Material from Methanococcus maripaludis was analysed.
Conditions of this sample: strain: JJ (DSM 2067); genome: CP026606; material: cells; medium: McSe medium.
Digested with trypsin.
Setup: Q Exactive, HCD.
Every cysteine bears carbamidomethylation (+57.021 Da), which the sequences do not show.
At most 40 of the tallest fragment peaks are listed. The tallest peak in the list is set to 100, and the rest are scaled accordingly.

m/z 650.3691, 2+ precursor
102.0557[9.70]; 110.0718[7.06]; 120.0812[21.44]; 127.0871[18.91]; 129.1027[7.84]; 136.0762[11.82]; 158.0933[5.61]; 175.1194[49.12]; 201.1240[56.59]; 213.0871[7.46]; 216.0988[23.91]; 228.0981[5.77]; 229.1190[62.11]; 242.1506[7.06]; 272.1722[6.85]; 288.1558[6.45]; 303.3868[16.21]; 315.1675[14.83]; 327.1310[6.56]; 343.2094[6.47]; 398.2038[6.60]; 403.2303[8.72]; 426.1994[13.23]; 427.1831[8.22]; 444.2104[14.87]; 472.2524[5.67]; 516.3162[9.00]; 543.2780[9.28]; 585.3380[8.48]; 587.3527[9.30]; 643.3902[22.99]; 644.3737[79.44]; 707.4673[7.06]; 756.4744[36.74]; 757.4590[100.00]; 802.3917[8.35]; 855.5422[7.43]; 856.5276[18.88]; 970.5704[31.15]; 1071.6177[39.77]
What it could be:
  VETNVLGAIIN[+0.9840]R, 98%
Modified residues: deamidation on N11; Molecular formula: C56H98N16O19; Calculated mass: 1298.7194 Da; Share of listed intensity explained: 72%; Bonds covered: 9 of 11; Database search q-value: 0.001; Order not fixed by the main ion series: V1-E2, I10-N11
Peaks accounted for:
102.0557[9.70] immonium E; 110.0718[7.06] n/a; 120.0812[21.44] n/a; 127.0871[18.91] n/a; 129.1027[7.84] n/a; 136.0762[11.82] n/a; 158.0933[5.61] y1-17; 175.1194[49.12] y1; 201.1240[56.59] a2; 213.0871[7.46] n/a; 216.0988[23.91] int. TN; 228.0981[5.77] n/a; 229.1190[62.11] b2; 242.1506[7.06] int. LGA; 272.1722[6.85] n/a; 288.1558[6.45] n/a; 303.3868[16.21] n/a; 315.1675[14.83] int. TNV; 327.1310[6.56] n/a; 343.2094[6.47] n/a; 398.2038[6.60] n/a; 403.2303[8.72] y3; 426.1994[13.23] b4-18; 427.1831[8.22] b4-17; 444.2104[14.87] b4; 472.2524[5.67] n/a; 516.3162[9.00] y4; 543.2780[9.28] b5; 585.3380[8.48] n/a; 587.3527[9.30] y5; 643.3902[22.99] n/a; 644.3737[79.44] y6; 707.4673[7.06] n/a; 756.4744[36.74] n/a; 757.4590[100.00] y7; 802.3917[8.35] n/a; 855.5422[7.43] n/a; 856.5276[18.88] y8; 970.5704[31.15] y9; 1071.6177[39.77] y10